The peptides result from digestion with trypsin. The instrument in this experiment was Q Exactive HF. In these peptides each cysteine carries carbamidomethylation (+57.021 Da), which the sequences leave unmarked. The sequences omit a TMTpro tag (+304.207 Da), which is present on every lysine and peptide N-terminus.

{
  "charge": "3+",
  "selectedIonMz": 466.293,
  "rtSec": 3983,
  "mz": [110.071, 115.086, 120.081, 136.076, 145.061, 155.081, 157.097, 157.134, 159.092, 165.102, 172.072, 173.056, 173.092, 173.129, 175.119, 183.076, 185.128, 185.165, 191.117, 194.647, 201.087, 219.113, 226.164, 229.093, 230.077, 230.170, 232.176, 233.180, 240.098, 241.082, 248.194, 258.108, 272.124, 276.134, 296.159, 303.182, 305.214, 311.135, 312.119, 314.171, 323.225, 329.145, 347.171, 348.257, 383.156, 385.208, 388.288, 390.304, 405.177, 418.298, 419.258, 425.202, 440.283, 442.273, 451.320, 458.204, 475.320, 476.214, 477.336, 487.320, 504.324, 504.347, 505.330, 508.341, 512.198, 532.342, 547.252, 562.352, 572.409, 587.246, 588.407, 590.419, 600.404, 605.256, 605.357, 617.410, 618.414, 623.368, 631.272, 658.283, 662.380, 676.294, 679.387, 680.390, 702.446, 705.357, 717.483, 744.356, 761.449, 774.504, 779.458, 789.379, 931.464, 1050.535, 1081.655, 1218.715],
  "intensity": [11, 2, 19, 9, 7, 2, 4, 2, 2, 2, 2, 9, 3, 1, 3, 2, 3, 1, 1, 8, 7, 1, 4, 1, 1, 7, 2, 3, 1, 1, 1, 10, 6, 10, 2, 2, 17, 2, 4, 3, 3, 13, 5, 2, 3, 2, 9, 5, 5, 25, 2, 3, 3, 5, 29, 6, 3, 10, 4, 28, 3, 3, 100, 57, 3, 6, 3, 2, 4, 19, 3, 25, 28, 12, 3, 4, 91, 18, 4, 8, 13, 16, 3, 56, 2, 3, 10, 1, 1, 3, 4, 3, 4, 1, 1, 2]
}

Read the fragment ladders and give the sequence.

With a charge of 3+, the precursor at m/z 466.293 amounts to 1395.857 Da as a neutral molecule.

Reading from the C-terminal end, the y series starts at water plus a proton (19.018):
y1 451.320: +432.302 = K(+304.21)
y2 508.341: +57.021 = G
y3 623.368: +115.027 = D
y4 680.390: +57.022 = G
y5 779.458: +99.068 = V
Step from the last y ion to MH+: 617.41 = a stretch that the mass alone does not identify

b ions read from the N-terminal end; the starting point is a proton (1.007):
b1 418.298: +417.291 = L/I with the terminal +304.21
b2 505.330: +87.032 = S
b3 618.414: +113.084 = L/I
b4 717.483: +99.069 = V
b5 774.504: +57.021 = G
From the last b ion up to MH+ less water: 604.35 = a stretch that the mass alone does not identify

Matched to LSIVGDGK, 1395.858 Da calc. The ladders do not distinguish L from I.

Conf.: very high, 99%
Labelled peaks: 145.061 [GD-CO internal], 157.097 [VG internal], 173.056 [GD internal], 226.164 [y1++], 230.077 [GDG internal], 272.124 [VGD internal], 303.182 [y3-H2O++], 305.214 [cleaved tag], 329.145 [VGDG internal], 385.208 [IVGD internal], 390.304 [a1+], 418.298 [b1+], 451.320 [y1+], 477.336 [a2+], 487.320 [b2-H2O+], 505.330 [b2+], 508.341 [y2+], 590.419 [a3+], 600.404 [b3-H2O+], 605.357 [y3-H2O+], 618.414 [b3+], 623.368 [y3+], 662.380 [y4-H2O+], 680.390 [y4+], 717.483 [b4+], 761.449 [y5-H2O+], 774.504 [b5+], 779.458 [y5+]